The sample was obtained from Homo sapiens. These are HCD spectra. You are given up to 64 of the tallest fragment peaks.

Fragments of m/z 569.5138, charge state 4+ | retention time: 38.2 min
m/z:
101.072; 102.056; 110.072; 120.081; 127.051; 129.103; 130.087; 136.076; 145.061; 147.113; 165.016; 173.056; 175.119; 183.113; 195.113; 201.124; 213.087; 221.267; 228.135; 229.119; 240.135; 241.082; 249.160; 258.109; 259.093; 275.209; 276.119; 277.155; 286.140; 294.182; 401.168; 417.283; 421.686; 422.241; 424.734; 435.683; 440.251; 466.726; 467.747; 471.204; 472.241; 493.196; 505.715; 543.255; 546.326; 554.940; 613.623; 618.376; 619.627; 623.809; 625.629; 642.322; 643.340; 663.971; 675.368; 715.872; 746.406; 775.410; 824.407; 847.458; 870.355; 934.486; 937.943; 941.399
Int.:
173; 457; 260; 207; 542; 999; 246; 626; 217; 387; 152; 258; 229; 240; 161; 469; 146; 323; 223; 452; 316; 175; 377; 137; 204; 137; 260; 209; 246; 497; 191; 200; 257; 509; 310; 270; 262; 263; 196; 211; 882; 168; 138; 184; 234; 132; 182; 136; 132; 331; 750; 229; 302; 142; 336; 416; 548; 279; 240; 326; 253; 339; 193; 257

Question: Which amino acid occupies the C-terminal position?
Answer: K (lysine).

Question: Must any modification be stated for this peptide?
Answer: The answer is no.

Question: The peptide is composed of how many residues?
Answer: 22 amino acid residues.

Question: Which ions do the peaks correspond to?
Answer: {"E immonium": 102.056, "y1-H2O": 129.103, "y1-NH3": 130.087, "a2": 145.061, "y1": 147.113, "b2": 173.056, "internal EGA": 258.109, "y2": 275.209, "b3": 286.140, "b4": 401.168, "y4": 417.283, "y9++": 467.747, "y5": 546.326, "y16+++": 554.940, "y18+++": 625.629, "y19+++": 663.971, "y6": 675.368, "y7": 746.406, "y8": 847.458, "y9": 934.486, "y18++": 937.943}

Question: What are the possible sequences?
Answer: GDLDPDDREEGAASTAEEAAKK (0.99)